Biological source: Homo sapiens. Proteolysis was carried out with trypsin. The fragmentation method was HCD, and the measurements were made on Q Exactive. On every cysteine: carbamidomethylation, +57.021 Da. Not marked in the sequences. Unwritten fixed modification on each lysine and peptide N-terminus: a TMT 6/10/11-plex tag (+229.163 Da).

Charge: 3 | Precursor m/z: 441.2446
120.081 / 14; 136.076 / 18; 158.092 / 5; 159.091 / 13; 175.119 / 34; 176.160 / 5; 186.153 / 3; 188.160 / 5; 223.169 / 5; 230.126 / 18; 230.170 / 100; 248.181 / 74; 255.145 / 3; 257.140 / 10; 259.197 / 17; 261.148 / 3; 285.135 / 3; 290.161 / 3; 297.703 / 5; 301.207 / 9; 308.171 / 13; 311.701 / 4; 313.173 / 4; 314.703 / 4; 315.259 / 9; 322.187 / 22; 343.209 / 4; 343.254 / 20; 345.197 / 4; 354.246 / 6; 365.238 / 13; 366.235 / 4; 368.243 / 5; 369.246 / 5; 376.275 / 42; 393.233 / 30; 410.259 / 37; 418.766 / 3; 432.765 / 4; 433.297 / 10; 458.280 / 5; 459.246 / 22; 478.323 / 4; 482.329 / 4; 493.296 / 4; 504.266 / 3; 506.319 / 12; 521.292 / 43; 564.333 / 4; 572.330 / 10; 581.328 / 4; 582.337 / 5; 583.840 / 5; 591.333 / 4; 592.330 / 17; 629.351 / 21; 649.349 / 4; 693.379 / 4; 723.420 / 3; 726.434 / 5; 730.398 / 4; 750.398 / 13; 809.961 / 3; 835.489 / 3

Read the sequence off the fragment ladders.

The precursor ion at m/z 441.2446 carries charge 3+, so its neutral mass is 1320.712 Da.

y ladder as read from the C-terminus, with water plus a proton (19.018) as the base:
y1 175.119: +156.101 = R
y2 322.187: +147.068 = F
y3 459.246: +137.059 = H
y4 572.330: +113.084 = L/I
y5 629.351: +57.021 = G
y6 730.398: +101.047 = T
MH+ exceeds the last y ion by 591.32, corresponding to residues left unassigned

Reading from the N-terminal end, the b series starts at a proton (1.007):
b1 393.233: +392.226 = Y with the terminal +229.16
b2 521.292: +128.059 = Q
b3 592.330: +71.038 = A
b4 693.379: +101.049 = T
b5 750.398: +57.019 = G

The peptide in the match is YQATGLHFR, at 1320.714 Da by calculation. Telling L from I takes more than these masses.

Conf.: confident, 99%
Ion assignments: 120.081 = imm F | 136.076 = imm Y | 158.092 = y1-NH3 | 175.119 = y1 | 230.126 = y3++ | 230.170 = cleaved tag | 308.171 = int. GLH | 322.187 = y2 | 365.238 = a1 | 393.233 = b1 | 459.246 = y3 | 493.296 = a2 | 504.266 = b2-NH3 | 521.292 = b2 | 564.333 = a3 | 572.330 = y4 | 592.330 = b3 | 629.351 = y5 | 693.379 = b4 | 730.398 = y6 | 750.398 = b5